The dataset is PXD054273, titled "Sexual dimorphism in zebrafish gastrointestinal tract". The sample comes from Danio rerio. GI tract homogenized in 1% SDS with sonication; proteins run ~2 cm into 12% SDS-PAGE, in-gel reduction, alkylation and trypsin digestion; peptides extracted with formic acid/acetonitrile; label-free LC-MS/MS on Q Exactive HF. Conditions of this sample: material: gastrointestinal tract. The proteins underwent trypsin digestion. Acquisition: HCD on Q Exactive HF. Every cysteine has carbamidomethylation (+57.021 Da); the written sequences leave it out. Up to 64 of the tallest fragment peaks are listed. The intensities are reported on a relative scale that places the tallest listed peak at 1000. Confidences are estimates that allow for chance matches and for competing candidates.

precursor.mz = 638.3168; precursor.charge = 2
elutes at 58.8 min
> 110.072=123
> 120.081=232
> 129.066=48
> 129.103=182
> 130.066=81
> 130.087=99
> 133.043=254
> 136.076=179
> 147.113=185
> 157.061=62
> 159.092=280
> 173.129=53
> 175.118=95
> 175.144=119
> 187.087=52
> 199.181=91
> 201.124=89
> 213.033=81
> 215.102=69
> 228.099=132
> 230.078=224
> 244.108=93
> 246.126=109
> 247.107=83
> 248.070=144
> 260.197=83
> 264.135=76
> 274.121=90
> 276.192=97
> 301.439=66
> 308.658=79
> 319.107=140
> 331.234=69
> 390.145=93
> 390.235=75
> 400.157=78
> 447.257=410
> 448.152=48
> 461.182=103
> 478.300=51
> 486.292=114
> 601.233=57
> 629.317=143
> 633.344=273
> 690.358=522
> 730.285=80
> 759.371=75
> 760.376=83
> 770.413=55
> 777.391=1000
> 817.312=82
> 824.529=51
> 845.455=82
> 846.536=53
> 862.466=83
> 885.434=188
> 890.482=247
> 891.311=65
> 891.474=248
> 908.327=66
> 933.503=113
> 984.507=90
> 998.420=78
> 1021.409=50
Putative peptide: QYVDEYFAIK
Chance of being right: 99%
Molecular formula: C61H86N12O18
Theoretical neutral mass: 1274.6183 Da
Intensity explained: 21%
Backbone bonds with an ion: 7 of 9
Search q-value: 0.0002
Source protein: Apolipoprotein Bb, tandem duplicate 1 isoform X1 (apobb.1, A0A8M2B7H0)
Protein positions: 2102-2111
Order not shown by the fragments: Q1-Y2, E5-Y6
Labelled peaks:
120.08	immonium F
885.43	y7+
147.11	y1+
129.10	y1-H2O+
136.08	immonium Y
629.32	precursor-H2O++
130.09	y1-NH3+
274.12	b2-H2O+
984.51	y8+
260.20	y2+
998.42	b8-H2O+
264.14	a2+
331.23	y3+
770.41	y6+
478.30	y4+